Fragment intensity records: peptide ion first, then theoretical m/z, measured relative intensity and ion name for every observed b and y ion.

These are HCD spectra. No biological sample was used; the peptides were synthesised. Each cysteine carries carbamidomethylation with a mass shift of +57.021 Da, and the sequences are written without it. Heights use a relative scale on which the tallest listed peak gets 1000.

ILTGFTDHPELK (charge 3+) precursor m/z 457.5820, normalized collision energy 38
• 147.113|476 <y1>
• 227.175|206 <b2>
• 260.197|546 <y2>
• 312.179|30 <y5 2+>
• 389.239|39 <y3>
• 420.217|89 <y7 2+>
• 486.292|1000 <y4>
• 493.751|96 <y8 2+>
• 522.261|58 <y9 2+>
• 572.785|38 <y10 2+>
• 623.351|298 <y5>
• 738.378|176 <y6>
• 839.426|388 <y7>
• 986.494|77 <y8>
• 1043.516|181 <y9>
• 1144.563|35 <y10>

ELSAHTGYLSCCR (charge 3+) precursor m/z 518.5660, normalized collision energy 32
• 175.119|52 <y1>
• 243.134|17 <b2>
• 248.094|25 <y3 2+>
• 291.610|62 <y4 2+>
• 335.150|119 <y2>
• 348.152|17 <y5 2+>
• 495.180|293 <y3>
• 577.247|105 <y9 2+>
• 582.212|1000 <y4>
• 612.766|13 <y10 2+>
• 656.282|115 <y11 2+>
• 695.296|220 <y5>
• 712.824|14 <y12 2+>
• 858.360|28 <y6>
• 859.394|41 <b8>
• 915.381|102 <y7>
• 1016.429|124 <y8>

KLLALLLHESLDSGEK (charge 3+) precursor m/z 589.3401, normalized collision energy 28
• 147.113|255 <y1>
• 242.186|103 <b2>
• 276.155|35 <y2>
• 355.270|41 <b3>
• 420.209|205 <y4>
• 451.813|158 <b8 2+>
• 501.230|294 <y9 2+>
• 516.334|108 <b9 2+>
• 535.236|56 <y5>
• 539.392|49 <b5>
• 557.772|61 <y10 2+>
• 614.314|105 <y11 2+>
• 648.320|103 <y6>
• 652.476|100 <b6>
• 670.856|105 <y12 2+>
• 673.906|138 <b12 2+>
• 706.375|355 <y13 2+>
• 717.422|58 <b13 2+>
• 735.352|220 <y7>
• 762.917|1000 <y14 2+>
• 765.560|121 <b7>
• 810.454|102 <b15 2+>
• 819.459|697 <y15 2+>
• 864.395|247 <y8>
• 1001.453|183 <y9>
• 1114.537|69 <y10>

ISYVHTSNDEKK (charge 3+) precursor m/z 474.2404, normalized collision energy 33
• 147.113|232 <y1>
• 201.123|154 <b2>
• 202.629|3 <y3 2+>
• 275.208|250 <y2>
• 300.661|5 <b5 2+>
• 360.680|3 <y6 2+>
• 364.187|8 <b3>
• 404.250|120 <y3>
• 411.204|16 <y7 2+>
• 479.733|648 <y8 2+>
• 509.235|4 <b9 2+>
• 519.277|28 <y4>
• 529.267|232 <y9 2+>
• 600.314|9 <b5>
• 610.799|231 <y10 2+>
• 633.320|44 <y5>
• 637.804|7 <b11 2+>
• 654.315|1000 <y11 2+>
• 720.352|200 <y6>
• 788.394|4 <b7>
• 821.400|430 <y7>
• 958.459|310 <y8>
• 1057.527|67 <y9>
• 1146.506|3 <b10>

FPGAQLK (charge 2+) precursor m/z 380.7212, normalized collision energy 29
• 147.113|78 <y1>
• 245.128|27 <b2>
• 260.197|70 <y2>
• 302.150|3 <b3>
• 307.187|1000 <y6 2+>
• 388.255|25 <y3>
• 459.293|61 <y4>
• 501.246|4 <b5>
• 516.314|553 <y5>
• 613.367|362 <y6>

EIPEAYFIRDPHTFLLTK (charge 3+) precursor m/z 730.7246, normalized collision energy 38
• 147.113|1000 <y1>
• 243.134|267 <b2>
• 248.160|877 <y2>
• 361.245|486 <y3>
• 430.255|245 <y7 2+>
• 474.329|409 <y4>
• 478.782|327 <y8 2+>
• 621.397|255 <y5>
• 722.445|447 <y6>
• 859.504|91 <y7>
• 861.472|245 <y14 2+>
• 925.994|290 <y15 2+>
• 956.556|455 <y8>
• 963.482|85 <b8>
• 974.520|320 <y16 2+>
• 1234.610|125 <b10>

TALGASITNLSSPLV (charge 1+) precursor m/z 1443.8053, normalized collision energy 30
• 231.170|51 <y2>
• 286.176|71 <b3>
• 328.223|650 <y3>
• 414.235|213 <b5>
• 415.255|197 <y4>
• 501.267|321 <b6>
• 614.351|337 <b7>
• 715.398|200 <b8>
• 829.441|361 <b9>
• 942.525|1000 <b10>
• 1029.557|132 <b11>

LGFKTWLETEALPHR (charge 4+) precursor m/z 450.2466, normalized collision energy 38
• 156.593|15 <y2 2+>
• 171.113|60 <b2>
• 175.119|400 <y1>
• 205.119|170 <y3 2+>
• 261.661|13 <y4 2+>
• 312.178|137 <y2>
• 318.181|9 <b3>
• 367.205|7 <b6 2+>
• 409.231|1000 <y3>
• 412.225|8 <y7 2+>
• 446.276|18 <b4>
• 488.269|10 <b8 2+>
• 522.315|145 <y4>
• 547.324|28 <b5>
• 593.352|321 <y5>
• 603.314|12 <b10 2+>
• 722.394|127 <y6>
• 733.403|84 <b6>
• 823.442|125 <y7>
• 846.487|38 <b7>
• 952.485|51 <y8>
• 975.530|20 <b8>
• 1065.569|22 <y9>

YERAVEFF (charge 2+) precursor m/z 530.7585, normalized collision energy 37
• 166.086|673 <y1>
• 293.113|34 <b2>
• 313.155|122 <y2>
• 449.214|128 <b3>
• 520.251|125 <b4>
• 619.320|193 <b5>
• 748.362|1000 <b6>
• 768.404|25 <y6>
• 895.431|120 <b7>
• 897.446|23 <y7>

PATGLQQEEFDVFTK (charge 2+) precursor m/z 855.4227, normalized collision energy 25
• 147.113|346 <y1>
• 169.097|548 <b2>
• 248.160|701 <y2>
• 270.145|572 <b3>
• 327.166|385 <b4>
• 395.229|838 <y3>
• 440.250|558 <b5>
• 494.297|651 <y4>
• 568.309|622 <b6>
• 609.324|191 <y5>
• 696.367|394 <b7>
• 756.393|437 <y6>
• 771.378|981 <y13 2+>
• 806.896|286 <y14 2+>
• 825.410|350 <b8>
• 885.435|428 <y7>
• 954.453|348 <b9>
• 1014.478|695 <y8>
• 1142.536|1000 <y9>
• 1216.548|738 <b11>
• 1270.595|847 <y10>
• 1315.616|458 <b12>
• 1440.701|367 <y12>
• 1541.748|255 <y13>

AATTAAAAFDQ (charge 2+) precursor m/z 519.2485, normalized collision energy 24
• 143.081|83 <b2>
• 147.076|1000 <y1>
• 244.129|88 <b3>
• 262.103|848 <y2>
• 345.177|40 <b4>
• 409.172|342 <y3>
• 416.214|163 <b5>
• 480.209|501 <y4>
• 487.251|285 <b6>
• 551.246|301 <y5>
• 558.288|271 <b7>
• 622.283|103 <y6>
• 629.325|185 <b8>
• 693.320|66 <y7>
• 776.394|125 <b9>
• 794.368|54 <y8>
• 891.421|73 <b10>
• 895.416|29 <y9>

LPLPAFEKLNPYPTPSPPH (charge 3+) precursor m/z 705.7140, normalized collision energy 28
• 156.077|1000 <y1>
• 211.144|397 <b2>
• 253.130|416 <y2>
• 324.228|186 <b3>
• 350.182|348 <y3>
• 366.687|55 <y7 2+>
• 437.214|42 <y4>
• 534.267|150 <y5>
• 562.329|44 <b10 2+>
• 610.856|42 <b11 2+>
• 692.387|102 <b12 2+>
• 732.367|392 <y7>
• 791.437|71 <b14 2+>
• 812.412|68 <y14 2+>
• 883.480|50 <b16 2+>
• 896.457|450 <y16 2+>
• 952.999|53 <y17 2+>
• 992.484|121 <y9>

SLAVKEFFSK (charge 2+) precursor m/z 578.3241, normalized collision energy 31
• 147.113|186 <y1>
• 201.123|808 <b2>
• 234.145|310 <y2>
• 272.160|812 <b3>
• 371.229|105 <b4>
• 381.213|112 <y3>
• 393.213|151 <y6 2+>
• 442.747|130 <y7 2+>
• 478.266|726 <y8 2+>
• 528.282|225 <y4>
• 534.808|212 <y9 2+>
• 628.366|99 <b6>
• 657.324|393 <y5>
• 775.435|110 <b7>
• 785.419|858 <y6>
• 884.488|548 <y7>
• 922.503|80 <b8>
• 955.525|1000 <y8>
• 1009.535|41 <b9>
• 1068.609|9 <y9>

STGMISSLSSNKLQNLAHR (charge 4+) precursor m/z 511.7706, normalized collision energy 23
• 175.119|30 <y1>
• 189.087|451 <b2>
• 246.108|69 <b3>
• 312.178|61 <y2>
• 377.149|92 <b4>
• 383.215|133 <y3>
• 423.234|117 <y11 3+>
• 460.928|83 <y12 3+>
• 489.939|70 <y13 3+>
• 518.950|186 <y14 3+>
• 547.315|68 <y9 2+>
• 556.644|347 <y15 3+>
• 590.831|361 <y10 2+>
• 597.295|63 <b12 2+>
• 610.342|72 <y5>
• 619.332|1000 <y17 3+>
• 634.347|980 <y11 2+>
• 653.014|88 <y18 3+>
• 664.297|146 <b7>
• 690.889|198 <y12 2+>
• 734.405|303 <y13 2+>
• 777.381|29 <b8>
• 777.921|566 <y14 2+>
• 834.463|245 <y15 2+>